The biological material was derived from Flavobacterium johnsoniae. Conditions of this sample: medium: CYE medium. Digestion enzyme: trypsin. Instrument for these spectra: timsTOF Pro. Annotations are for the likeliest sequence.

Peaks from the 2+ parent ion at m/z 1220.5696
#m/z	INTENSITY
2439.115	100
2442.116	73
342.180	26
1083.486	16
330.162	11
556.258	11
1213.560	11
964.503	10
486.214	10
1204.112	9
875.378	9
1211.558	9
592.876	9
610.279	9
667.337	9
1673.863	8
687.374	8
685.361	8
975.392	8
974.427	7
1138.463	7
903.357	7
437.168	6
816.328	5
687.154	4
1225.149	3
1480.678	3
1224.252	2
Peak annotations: y(4) at 556.258, y(6) +EM at 816.328, y(7) +S at 903.357, y(8) +A at 974.427, b(3) +NQV at 342.180, b(6) +ETL at 685.361, b(6)-H2O at 667.337, parent-H2O^2+ at 1211.558
Candidate peptides:
- NQVETLNYLDIYASEMSYMR 90%
Error: +6.6 ppm
Intensity explained: 21%
Protein: SusC-like TonB-dependent receptor (Fjoh_4671, A5FAV4)
Protein's organism: Flavobacterium johnsoniae
Measured neutral mass: 2439.125 Da
Order taken from the database: N1-V3, E4-L6, N7-Y12, E15-M16, S17-R20